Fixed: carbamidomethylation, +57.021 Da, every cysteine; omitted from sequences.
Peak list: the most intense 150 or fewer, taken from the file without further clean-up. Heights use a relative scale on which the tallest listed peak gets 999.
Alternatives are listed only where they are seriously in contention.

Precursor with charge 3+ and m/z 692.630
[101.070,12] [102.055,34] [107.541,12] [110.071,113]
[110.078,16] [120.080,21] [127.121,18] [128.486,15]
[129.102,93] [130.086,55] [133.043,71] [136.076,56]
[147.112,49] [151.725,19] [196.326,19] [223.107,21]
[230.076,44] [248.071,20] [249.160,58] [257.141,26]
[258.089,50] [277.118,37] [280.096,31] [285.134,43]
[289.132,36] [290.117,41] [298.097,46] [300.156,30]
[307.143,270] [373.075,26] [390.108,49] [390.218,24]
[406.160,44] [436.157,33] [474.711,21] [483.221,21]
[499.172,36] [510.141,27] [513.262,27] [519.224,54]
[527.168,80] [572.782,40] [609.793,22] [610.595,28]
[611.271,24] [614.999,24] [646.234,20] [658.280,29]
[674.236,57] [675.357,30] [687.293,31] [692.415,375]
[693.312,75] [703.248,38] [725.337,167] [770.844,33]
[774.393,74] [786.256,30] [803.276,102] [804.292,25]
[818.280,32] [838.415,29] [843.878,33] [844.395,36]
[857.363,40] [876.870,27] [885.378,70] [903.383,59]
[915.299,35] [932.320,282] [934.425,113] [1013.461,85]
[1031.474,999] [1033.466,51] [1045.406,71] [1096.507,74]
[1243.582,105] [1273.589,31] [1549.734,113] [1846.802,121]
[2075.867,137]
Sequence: NDCHFEELPCVRPDCK
Confidence: 99%
Modified residues: only the fixed ones | Chemical formula: C85H130N26O29S3 | Theoretical neutral mass: 2074.8659 Da | Matched intensity: 71% | Bonds covered: 12 of 15 | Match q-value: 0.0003 | Stretches of unproven order: N1-D2, V11-R12, P13-D14
Fragment assignments: 147.112 (y(1) +K), 307.143 (y(2) +C), 519.224 (y(4) +PD), 774.393 (y(6) +VR), 934.425 (y(7) +C), 1031.474 (y(8) +P), 572.782 (y(9)²⁺ +L), 1273.589 (y(10) +E), 1549.734 (y(12) +FE), 843.878 (y(13)²⁺ +H), 1846.802 (y(14) +C), 230.076 (b(2) +ND), 390.108 (b(3) +C), 527.168 (b(4) +H), 674.236 (b(5) +F), 803.276 (b(6) +E), 932.320 (b(7) +E), 1045.406 (b(8) +L), 885.378 (b(14)²⁺), 129.102 (y(1)-H2O), 130.086 (y(1)-NH3), 289.132 (y(2)-H2O), 290.117 (y(2)-NH3), 1013.461 (y(8)-H2O), 373.075 (b(3)-NH3), 510.141 (b(4)-NH3), 786.256 (b(6)-NH3), 915.299 (b(7)-NH3), 876.870 (b(14)-NH3²⁺), 499.172 (a(4)), 2075.867 (prec), 257.141 (int. HF-CO), 258.089 (int. PC), 277.118 (int. FE), 285.134 (int. HF), 298.097 (int. CH), 406.160 (int. FEE), 513.262 (int. PCVR), 725.337 (int. PCVRPD), 102.055 (imm(E)), 110.071 (imm(H)), 120.080 (imm(F)), 133.043 (imm(C(cam)))

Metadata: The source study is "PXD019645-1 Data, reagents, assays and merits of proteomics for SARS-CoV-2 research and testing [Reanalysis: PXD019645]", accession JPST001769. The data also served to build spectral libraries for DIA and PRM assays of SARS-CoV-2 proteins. The digesting enzyme was trypsin. The instrument was Orbitrap Fusion Lumos.